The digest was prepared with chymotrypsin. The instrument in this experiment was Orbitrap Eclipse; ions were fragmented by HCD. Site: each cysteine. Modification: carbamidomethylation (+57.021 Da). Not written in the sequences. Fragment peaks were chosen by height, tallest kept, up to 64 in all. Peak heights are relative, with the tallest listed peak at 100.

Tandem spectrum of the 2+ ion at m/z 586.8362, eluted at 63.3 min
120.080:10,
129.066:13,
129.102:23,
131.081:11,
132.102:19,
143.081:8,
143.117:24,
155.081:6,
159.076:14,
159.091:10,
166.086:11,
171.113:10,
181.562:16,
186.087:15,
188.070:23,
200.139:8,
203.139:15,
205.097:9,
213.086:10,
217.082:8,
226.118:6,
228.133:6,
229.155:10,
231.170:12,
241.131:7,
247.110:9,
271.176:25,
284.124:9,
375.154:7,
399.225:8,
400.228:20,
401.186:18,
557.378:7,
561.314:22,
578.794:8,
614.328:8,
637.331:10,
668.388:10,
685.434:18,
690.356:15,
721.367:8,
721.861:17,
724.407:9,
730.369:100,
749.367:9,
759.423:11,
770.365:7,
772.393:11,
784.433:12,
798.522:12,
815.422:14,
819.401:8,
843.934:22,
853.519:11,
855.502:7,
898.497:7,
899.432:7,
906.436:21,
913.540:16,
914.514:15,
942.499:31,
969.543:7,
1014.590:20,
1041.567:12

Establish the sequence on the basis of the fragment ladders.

The precursor is at m/z 586.8362, its charge is 2+, and its neutral mass is 1171.658 Da.

Beginning at water plus a proton (19.018), read the y ions from the C-terminus:
y1 132.102: +113.084 = L/I
y2 231.170: +99.068 = V
y? 557.378: +326.208 = an unresolved gap
y? 685.434: +128.056 = Q
y? 798.522: +113.088 = L/I
y? 913.540: +115.018 = D
y? 1014.590: +101.050 = T
From the last y ion to the intact peptide (MH+): 158.08 = possibly A + S, or G + T

From a start of one proton (1.007), the b ions read from the N-terminal end:
b2 159.076: +158.069 = possibly A + S, or G + T
b4 375.154: +216.078 = possibly D + T, or E + S
b? 772.393: +397.239 = an unresolved gap
b? 942.499: +170.106 = possibly A + V, or G + L/I
b? 1041.567: +99.068 = V
Interval from the last b ion to the full peptide (MH+ less H2O): 113.09 = L/I

b 772.393 plus y 557.378 differs from the neutral mass plus two protons by 156.10 = R

Result: (158.069 Da)TDLQR(170.106 Da)VL, incomplete where a mass is shown. Read L as L or I.

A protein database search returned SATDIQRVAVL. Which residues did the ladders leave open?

Gap 158.069 -> SA (158.069)
Gap 170.106 -> VA (170.106)
The peptide's calculated mass is 1171.656 Da.

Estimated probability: 99%
Peaks accounted for:
942.50 b9
1014.59 y9
132.10 y1
685.43 y6
913.54 y8
159.08 b2
231.17 y2
798.52 y7
1041.57 b10
131.08 a2
772.39 b7
557.38 y5
375.15 b4